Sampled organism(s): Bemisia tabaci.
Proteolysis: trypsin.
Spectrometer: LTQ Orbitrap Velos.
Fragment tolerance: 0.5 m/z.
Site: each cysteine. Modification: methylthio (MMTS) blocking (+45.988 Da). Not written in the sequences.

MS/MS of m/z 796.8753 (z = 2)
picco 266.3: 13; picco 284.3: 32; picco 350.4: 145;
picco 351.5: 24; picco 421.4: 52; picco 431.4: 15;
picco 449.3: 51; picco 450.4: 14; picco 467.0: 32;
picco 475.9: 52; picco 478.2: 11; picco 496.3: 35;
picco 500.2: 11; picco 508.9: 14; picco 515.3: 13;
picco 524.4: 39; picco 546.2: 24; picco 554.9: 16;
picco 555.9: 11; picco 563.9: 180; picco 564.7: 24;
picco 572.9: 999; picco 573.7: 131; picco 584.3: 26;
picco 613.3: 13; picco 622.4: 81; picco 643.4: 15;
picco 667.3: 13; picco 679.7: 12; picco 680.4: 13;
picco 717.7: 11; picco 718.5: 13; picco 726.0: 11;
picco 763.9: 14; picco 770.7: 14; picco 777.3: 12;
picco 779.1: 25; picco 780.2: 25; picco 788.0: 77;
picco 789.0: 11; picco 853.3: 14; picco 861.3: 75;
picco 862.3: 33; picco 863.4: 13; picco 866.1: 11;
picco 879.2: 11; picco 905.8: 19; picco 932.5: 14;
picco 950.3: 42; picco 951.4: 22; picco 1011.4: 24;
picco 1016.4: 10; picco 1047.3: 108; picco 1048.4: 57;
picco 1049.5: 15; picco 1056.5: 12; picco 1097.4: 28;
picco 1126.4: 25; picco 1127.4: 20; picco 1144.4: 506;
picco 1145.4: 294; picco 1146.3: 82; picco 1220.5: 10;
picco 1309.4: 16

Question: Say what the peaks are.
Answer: 284.3 = y2, 350.4 = b3, 351.5 = b3+i, 421.4 = a4, 449.3 = b4, 450.4 = b4+i, 475.9 = y8(2+), 496.3 = y4, 524.4 = y9(2+), 546.2 = b5, 563.9 = y10-18(2+), 572.9 = y10(2+), 622.4 = y11(2+), 788.0 = precursor-18(2+), 1047.3 = y9, 1048.4 = y9+i, 1097.4 = b10, 1126.4 = y10-18, 1144.4 = y10, 1145.4 = y10+i

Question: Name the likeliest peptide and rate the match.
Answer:
1. SFDVPPPPMEPDHK (prob. 99%)

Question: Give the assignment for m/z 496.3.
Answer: The m/z 496.3 peak is y4, meaning the last 4 residues (PDHK), charge 1+.

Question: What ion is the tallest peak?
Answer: m/z 572.9: y10(2+), the last 10 residues (PPPPMEPDHK), charge 2+.

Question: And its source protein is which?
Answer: Phosphoglycerate mutase (BEMITA_LOCUS7325, A0A7S5HG58), residues 118 to 131.